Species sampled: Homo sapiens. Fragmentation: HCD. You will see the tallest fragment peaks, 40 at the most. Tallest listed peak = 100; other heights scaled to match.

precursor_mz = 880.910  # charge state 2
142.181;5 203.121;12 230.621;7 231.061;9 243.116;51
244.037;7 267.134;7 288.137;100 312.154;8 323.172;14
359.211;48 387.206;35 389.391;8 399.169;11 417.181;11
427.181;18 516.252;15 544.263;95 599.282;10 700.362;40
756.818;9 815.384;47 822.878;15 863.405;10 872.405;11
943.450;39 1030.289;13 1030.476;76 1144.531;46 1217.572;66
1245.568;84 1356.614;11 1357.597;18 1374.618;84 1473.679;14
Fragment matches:
mz,ion
544.26,y5
700.36,y6 +R
815.38,y7 +D
943.45,y8 +Q
1030.48,y9 +S
1144.53,y10 +N
1245.57,y11 +T
1374.62,y12 +E
1473.68,y13 +V
288.14,b3 +VGM
387.21,b4 +V
516.25,b5 +E
1217.57,b11
1356.61,y12-H2O
1357.60,y12-NH3
822.88,y15-NH3^2
599.28,b6-H2O
359.21,a4
872.41,precursor-NH3^2
231.06,int DD
312.15,int PVD
417.18,int GMVE
427.18,int PVDD
Leading candidate: VGMVETNSQDRPVDDV 0.99
Molecular formula: C71H117N21O29S | Theoretical neutral mass: 1759.8047 Da | Explained intensity: 85% | Bond coverage: 9 of 15 | Source protein: Peptidyl-prolyl cis-trans isomerase-like 1 (PPIL1, Q9Y3C6) | Organism: Homo sapiens | Observed mass: 1759.805 Da | Residues whose order the peaks leave open: V1-M3, P12-V16